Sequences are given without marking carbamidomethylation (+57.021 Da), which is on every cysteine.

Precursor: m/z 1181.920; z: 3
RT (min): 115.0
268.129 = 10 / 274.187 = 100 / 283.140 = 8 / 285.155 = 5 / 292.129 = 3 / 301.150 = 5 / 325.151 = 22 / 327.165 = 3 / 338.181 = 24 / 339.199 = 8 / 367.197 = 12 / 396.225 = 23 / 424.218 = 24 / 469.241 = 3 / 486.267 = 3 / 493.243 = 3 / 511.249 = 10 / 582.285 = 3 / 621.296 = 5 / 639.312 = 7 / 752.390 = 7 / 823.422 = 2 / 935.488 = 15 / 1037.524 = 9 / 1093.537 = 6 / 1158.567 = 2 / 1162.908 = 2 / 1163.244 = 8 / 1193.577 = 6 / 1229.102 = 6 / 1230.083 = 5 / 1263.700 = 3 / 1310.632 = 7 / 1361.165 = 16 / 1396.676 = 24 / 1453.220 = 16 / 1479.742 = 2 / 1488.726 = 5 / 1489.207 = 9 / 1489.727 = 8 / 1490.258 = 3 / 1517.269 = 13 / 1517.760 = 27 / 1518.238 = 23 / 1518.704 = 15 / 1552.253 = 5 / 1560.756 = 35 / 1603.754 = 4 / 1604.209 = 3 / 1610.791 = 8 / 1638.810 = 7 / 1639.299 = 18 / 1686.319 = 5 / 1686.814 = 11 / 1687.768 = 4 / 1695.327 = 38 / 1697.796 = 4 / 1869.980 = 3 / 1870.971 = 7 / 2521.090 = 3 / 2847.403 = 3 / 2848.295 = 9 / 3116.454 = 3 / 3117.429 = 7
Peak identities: 274.187 y2, 1695.327 y32 2+, 1560.756 y29 2+, 1517.760 y28 2+ iso1, 424.218 b5, 1396.676 y25 2+, 396.225 a5, 325.151 b4, 1639.299 y31 2+ iso1, 1453.220 y26 2+, 1361.165 y24 2+, 935.488 y16 2+, 1517.269 y28 2+, 367.197 internal PP(ox)GV, 1686.814 y32-NH3 2+, 268.129 b3, 511.249 b6, 1037.524 y9, 1163.244 y33 3+ iso1, 639.312 b8, 752.390 b9, 1638.810 y31 2+, 1310.632 y23 2+, 1093.537 y19 2+, 1193.577 y21 2+, 1229.102 y22 2+, 301.150 internal GVSG, 1552.253 y29-NH3 2+, 1488.726 y27 2+, 621.296 b8-H2O, 1686.319 y32-H2O 2+, 1263.700 y11, 486.267 y4, 1869.980 y16, 493.243 b6-H2O, 469.241 y4-NH3, 1162.908 y33 3+, 823.422 b10, 1158.567 b13, 1479.742 y13
Peptide call: GPP(ox)GVSGALATYAAENSDSFRSELISYLTSPDVR, 90%
PTMs: oxidation on P3; Theoretical neutral mass: 3542.7165 Da; Explained intensity: 75%; Bond coverage: 20 of 33; Source protein: Collagen alpha-1(XVII) chain (COL17A1, Q9UMD9); Organism: Homo sapiens; Precursor neutral mass: 3542.738 Da; Order not shown by the fragments: A14-E15, N16-D18, S19-R21, S22-E23, S26-S30, P31-D32, V33-R34

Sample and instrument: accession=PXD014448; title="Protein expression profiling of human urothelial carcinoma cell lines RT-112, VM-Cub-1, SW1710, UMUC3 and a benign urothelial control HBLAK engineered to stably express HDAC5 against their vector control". Source organism: Homo sapiens. Sample details: strain: HBLAK; material: cultured cells; genotype: empty vector control; health: benign urothelial; medium: CnT-Prime epithelial culture medium. Protein digestion was performed with trypsin. Instrument: Q Exactive (fragmentation by HCD).